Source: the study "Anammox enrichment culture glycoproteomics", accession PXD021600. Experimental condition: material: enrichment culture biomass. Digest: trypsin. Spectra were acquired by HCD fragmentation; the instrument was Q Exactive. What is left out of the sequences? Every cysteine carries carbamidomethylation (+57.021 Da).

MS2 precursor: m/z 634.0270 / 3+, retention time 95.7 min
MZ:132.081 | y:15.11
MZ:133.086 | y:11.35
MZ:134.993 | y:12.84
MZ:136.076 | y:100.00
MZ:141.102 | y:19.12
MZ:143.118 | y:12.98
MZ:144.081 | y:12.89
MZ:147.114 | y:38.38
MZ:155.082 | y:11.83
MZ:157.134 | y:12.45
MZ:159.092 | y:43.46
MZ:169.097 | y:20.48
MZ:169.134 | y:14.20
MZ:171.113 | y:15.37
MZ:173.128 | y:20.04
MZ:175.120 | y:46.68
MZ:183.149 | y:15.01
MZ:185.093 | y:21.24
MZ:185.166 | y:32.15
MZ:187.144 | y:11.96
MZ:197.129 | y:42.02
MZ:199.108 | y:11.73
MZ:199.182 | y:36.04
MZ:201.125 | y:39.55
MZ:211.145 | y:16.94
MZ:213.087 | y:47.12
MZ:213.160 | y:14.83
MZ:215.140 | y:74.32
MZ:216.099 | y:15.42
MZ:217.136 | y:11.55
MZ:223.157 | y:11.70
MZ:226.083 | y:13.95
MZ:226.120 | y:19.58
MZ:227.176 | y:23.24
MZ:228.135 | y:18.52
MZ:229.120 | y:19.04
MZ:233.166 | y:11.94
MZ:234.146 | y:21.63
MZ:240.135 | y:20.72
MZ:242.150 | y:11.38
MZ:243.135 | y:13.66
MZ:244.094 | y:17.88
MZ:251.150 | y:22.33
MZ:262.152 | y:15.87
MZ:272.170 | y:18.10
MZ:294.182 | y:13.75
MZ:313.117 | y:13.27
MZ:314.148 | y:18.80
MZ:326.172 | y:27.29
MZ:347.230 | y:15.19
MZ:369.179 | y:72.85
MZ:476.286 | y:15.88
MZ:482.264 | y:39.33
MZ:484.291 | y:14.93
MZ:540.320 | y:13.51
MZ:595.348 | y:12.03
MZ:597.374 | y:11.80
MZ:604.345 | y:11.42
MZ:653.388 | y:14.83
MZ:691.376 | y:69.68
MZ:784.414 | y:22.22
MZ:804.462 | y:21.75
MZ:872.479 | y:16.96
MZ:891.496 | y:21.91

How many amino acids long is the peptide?
17 residues long.

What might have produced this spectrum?
* ILNAQLINESISQTLSR (near certain, 99%)

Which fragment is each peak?
y1 = 175.12 | a2 = 199.18 | b2 = 227.18 | y2 = 262.15 | y4 = 476.29 | b5 = 540.32 | y5 = 604.35 | y6 = 691.38 | y7 = 804.46 | y8 = 891.50